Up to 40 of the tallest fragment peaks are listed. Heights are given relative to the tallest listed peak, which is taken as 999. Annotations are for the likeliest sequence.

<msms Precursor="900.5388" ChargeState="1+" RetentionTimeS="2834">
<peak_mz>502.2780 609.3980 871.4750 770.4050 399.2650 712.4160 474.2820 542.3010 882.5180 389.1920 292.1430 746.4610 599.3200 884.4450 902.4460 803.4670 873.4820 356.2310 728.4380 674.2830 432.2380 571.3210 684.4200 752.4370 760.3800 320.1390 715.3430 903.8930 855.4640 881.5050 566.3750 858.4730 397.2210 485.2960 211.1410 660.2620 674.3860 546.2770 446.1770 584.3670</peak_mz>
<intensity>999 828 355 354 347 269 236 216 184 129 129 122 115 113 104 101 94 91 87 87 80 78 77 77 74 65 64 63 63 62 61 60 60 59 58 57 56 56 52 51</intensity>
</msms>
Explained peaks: y4 = 399.2650 | y6 = 609.3980 | y7 = 746.4610 | y8 = 803.4670 | b3 = 292.1430 | b4 = 389.1920 | b5 = 502.2780 | b6 = 599.3200 | b7 = 712.4160 | a5 = 474.2820 | a7 = 684.4200 | precursor-18 = 882.5180 | int(PL) = 211.1410
Peptide candidates:
1. PGHPLPLGL, near certain
Mods: none; Intensity explained: 58%; Backbone bonds with an ion: 7 of 8; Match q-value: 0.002; Protein: Nuclear receptor corepressor 2 (NCOR2, Q9Y618); Protein positions: 1080-1088; Taxon: Homo sapiens; Observed mass: 899.532 Da

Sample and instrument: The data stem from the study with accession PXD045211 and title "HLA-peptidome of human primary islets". Taxon: Homo sapiens. Sample conditions: material: pancreatic islets; clinical group: non-diabetic donor; treatment: none (untreated); extract: HLA class I-bound peptides (W6/32 immunoprecipitation). Data were acquired on peptides that had not been treated with a protease. Tandem mass spectra were obtained on timsTOF SCP.